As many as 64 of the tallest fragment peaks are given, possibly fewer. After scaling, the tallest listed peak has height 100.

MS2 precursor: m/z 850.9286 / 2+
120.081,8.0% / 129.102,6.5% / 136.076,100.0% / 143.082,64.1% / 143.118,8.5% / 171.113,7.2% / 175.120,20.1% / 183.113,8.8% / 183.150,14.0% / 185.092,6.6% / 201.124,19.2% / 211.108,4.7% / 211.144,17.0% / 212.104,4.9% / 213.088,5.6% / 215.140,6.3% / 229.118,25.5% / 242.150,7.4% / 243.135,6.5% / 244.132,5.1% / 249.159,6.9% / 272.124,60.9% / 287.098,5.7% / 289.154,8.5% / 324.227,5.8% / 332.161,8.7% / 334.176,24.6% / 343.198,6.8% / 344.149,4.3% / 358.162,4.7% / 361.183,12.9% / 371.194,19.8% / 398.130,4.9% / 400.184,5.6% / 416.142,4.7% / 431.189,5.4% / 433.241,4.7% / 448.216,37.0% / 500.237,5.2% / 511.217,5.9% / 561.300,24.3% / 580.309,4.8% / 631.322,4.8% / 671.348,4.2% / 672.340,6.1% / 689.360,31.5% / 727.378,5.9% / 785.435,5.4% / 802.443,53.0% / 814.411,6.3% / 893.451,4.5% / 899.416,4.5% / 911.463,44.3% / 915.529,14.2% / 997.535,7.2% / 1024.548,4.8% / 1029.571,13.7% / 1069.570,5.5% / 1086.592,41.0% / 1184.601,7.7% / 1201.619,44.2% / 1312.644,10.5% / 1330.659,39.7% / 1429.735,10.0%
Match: (carb)-VEVEDGNILQISGER
Confidence in the match: probable, 85%
Formula: C70H117N21O28
Calculated monoisotopic mass: 1699.8377 Da
Precursor mass error: +2.9 ppm
Share of listed intensity explained: 64%
Backbone bonds with an ion: 13 of 14
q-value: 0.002
Measured neutral mass: 1699.843 Da
Residues whose order the peaks leave open: G13-E14
What each peak is: [(143.082, "b1"), (175.120, "y1"), (183.113, "internal-IS-H2O"), (201.124, "internal-IS"), (211.108, "internal-EV-H2O"), (229.118, "internal-EV"), (242.150, "internal-LQ"), (244.132, "a2"), (272.124, "b2"), (287.098, "internal-DGN"), (343.198, "a3"), (358.162, "internal-EVE"), (361.183, "y3"), (371.194, "b3"), (400.184, "internal-DGNI"), (416.142, "internal-EDGN"), (431.189, "y4-NH3"), (448.216, "y4"), (500.237, "b4"), (561.300, "y5"), (671.348, "y6-H2O"), (689.360, "y6"), (802.443, "y7"), (899.416, "b8"), (915.529, "y8"), (1029.571, "y9"), (1069.570, "y10-NH3"), (1086.592, "y10"), (1184.601, "y11-NH3"), (1201.619, "y11"), (1312.644, "y12-H2O"), (1330.659, "y12"), (1429.735, "y13")]

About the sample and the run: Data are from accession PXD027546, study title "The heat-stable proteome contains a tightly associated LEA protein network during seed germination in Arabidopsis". The biological material was derived from Arabidopsis thaliana. Heat-stable protein fraction (95 °C, 10 min); filter-aided urea digestion with trypsin/Lys-C; C18 desalting; nanoLC on a PepMap C18 25 cm column with a 120 min gradient; Q Exactive HF, data-dependent top-10 positive-mode acquisition. Enzyme: trypsin. These are HCD spectra acquired on Q Exactive HF.